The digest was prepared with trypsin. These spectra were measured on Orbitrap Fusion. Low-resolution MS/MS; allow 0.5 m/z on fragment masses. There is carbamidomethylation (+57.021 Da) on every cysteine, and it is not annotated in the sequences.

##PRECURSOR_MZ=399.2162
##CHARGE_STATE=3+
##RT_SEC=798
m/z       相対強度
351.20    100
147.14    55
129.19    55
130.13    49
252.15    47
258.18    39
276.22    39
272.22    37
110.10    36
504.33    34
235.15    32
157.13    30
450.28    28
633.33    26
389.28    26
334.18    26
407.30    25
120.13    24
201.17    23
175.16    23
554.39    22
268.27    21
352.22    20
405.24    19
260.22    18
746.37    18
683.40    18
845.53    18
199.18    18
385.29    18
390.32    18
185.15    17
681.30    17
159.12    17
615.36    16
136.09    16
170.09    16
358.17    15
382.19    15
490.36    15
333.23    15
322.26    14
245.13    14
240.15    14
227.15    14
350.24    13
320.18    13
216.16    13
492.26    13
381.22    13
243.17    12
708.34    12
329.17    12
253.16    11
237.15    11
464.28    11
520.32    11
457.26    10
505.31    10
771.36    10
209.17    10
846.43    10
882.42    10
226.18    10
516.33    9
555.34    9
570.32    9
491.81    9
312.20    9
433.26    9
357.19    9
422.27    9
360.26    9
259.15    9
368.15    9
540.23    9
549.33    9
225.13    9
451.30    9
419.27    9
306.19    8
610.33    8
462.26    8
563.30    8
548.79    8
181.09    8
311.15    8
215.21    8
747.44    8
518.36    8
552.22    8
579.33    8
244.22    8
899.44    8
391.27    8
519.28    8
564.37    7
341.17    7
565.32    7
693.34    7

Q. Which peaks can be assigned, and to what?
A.
147.14: y1 +K
276.22: y2 +E
389.28: y3 +I
504.33: y4 +D
633.33: y5 +E
746.37: y6 +I
845.53: y7 +V
491.81: y8++ +H
548.79: y9++ +N
351.20: b3 +VNH
450.28: b4 +V
563.30: b5 +I
129.19: y1-H2O
258.18: y2-H2O
333.23: b3-H2O
334.18: b3-NH3
433.26: b4-NH3
110.10: imm. H
352.22: b3 isotope
451.30: b4 isotope
505.31: y4 isotope
747.44: y6 isotope
846.43: y7 isotope

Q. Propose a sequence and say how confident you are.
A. VNHVIEDIEK
Probability correct: 99%

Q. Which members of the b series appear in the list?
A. b3, b4 and b5.

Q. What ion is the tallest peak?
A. The m/z 351.20 peak is b3, meaning the first 3 residues (VNH), charge 1+.

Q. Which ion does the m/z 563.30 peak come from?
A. Identity of m/z 563.30: b5 - the first 5 residues (VNHVI), charge 1+.